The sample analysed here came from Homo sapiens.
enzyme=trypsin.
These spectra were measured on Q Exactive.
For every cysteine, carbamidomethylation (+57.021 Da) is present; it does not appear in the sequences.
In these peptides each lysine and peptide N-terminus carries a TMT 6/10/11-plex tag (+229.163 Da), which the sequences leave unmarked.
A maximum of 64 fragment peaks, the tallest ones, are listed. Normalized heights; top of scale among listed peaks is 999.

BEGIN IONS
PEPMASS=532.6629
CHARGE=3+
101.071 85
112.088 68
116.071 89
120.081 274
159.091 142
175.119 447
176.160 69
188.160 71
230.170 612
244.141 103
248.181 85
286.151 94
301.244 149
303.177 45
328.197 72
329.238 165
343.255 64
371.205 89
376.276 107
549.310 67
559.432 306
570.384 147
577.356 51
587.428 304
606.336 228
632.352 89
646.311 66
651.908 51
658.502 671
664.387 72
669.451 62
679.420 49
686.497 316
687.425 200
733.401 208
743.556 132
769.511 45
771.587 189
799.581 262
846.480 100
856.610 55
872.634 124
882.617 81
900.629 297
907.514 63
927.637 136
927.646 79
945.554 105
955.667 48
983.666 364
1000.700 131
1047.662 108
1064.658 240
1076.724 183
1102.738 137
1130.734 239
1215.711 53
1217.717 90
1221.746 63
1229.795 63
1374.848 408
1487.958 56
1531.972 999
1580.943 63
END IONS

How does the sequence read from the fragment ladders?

With a charge of 3+, the precursor at m/z 532.6629 amounts to 1594.967 Da as a neutral molecule.

y series | from C-terminus | start H2O + H+ (19.018):
y1 175.119: +156.101 = R
y2 303.177: +128.058 = Q
y4 549.310: +246.133 = possibly F + V
What is left from the last y ion to MH+: 1046.66 = an unread stretch

b-ion series, N-terminus onward, starting at 1.007 (a proton):
b1 587.428: +586.421 = K(+229.16) with the terminal +229.16
b2 686.497: +99.069 = V
b3 799.581: +113.084 = L/I
b4 900.629: +101.048 = T
b5 1047.662: +147.033 = M(+15.99)

So far the sequence reads KVLTM[Oxidation][246.133]QR, with masses in place of the unread parts. L is written for L/I.

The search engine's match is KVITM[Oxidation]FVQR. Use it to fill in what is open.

246.133 = FV (calculated 246.137)
Whole peptide: calculated 1594.963 Da, measured 1594.967.

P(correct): 0.99
Peak labels:
* 101.071 = imm Q
* 112.088 = imm R-17
* 120.081 = imm F
* 175.119 = y1
* 230.170 = cleaved tag
* 286.151 = y2-17
* 303.177 = y2
* 549.310 = y4
* 559.432 = a1
* 587.428 = b1
* 632.352 = y5-64
* 658.502 = a2
* 686.497 = b2
* 733.401 = y6-64
* 771.587 = a3
* 799.581 = b3
* 846.480 = y7-64
* 872.634 = a4
* 882.617 = b4-18
* 900.629 = b4
* 945.554 = y8-64
* 983.666 = b5-64
* 1047.662 = b5
* 1130.734 = b6-64
* 1229.795 = b7-64